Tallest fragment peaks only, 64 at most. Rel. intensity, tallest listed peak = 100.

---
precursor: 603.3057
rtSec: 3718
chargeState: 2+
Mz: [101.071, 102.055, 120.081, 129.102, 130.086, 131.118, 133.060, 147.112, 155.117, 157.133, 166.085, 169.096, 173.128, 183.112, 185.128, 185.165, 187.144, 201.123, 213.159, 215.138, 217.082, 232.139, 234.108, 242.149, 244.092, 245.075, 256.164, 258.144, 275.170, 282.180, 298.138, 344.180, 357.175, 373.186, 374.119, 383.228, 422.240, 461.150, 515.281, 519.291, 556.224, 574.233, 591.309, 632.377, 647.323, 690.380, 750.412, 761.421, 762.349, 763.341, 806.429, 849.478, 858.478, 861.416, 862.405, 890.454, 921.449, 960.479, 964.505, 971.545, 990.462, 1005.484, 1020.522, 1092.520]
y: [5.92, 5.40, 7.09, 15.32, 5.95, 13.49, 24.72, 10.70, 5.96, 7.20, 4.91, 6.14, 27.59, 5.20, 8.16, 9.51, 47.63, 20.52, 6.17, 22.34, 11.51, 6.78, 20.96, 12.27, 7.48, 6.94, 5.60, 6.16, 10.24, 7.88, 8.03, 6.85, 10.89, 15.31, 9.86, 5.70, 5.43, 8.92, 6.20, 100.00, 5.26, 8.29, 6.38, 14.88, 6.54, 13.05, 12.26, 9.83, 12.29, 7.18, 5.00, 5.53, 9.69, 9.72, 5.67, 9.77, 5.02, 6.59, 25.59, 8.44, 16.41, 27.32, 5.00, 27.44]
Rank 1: LSDEEIPFQK
Probability: 99%
Modifications: none; Formula: C54H84N12O19; Intensity explained: 47%; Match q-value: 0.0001; Source protein: Protein translocase subunit SecA (Mp_5g09750, A0AAF6BGP6); Organism: Marchantia polymorpha
Fragment annotation: 101.071 is imm. Q, 102.055 is imm. E, 120.081 is imm. F, 129.102 is y1-H2O, 130.086 is y1-NH3, 147.112 is y1, 173.128 is a2, 183.112 is b2-H2O, 201.123 is b2, 258.144 is y2-NH3, 275.170 is y2, 298.138 is b3-H2O, 373.186 is int PFQ, 374.119 is int DEE, 422.240 is y3, 461.150 is int SDEE, 519.291 is y4, 556.224 is b5-H2O, 574.233 is b5, 632.377 is y5, 761.421 is y6, 890.454 is y7, 1005.484 is y8, 1092.520 is y9
Further peaks fit a co-eluting peptide: LQDVGNTFLAK (2+, m/z 603.33): 242.149 is b2, 357.175 is b3, 750.412 is y7, 849.478 is y8, 964.505 is y9

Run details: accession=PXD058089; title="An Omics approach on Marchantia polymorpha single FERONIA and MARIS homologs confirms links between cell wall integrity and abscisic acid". This sample is of Marchantia polymorpha origin. The sample: run type: fraction series; material: thallus with rhizoids; pooled conditions: Tak-1, Tak-2, Mpfer-1, Mpmri-1; extract: strong cation exchange fractionation; fraction: SCX fraction 5. Peptides were generated by digestion with trypsin. Note that the data were acquired on Q Exactive Plus with HCD fragmentation.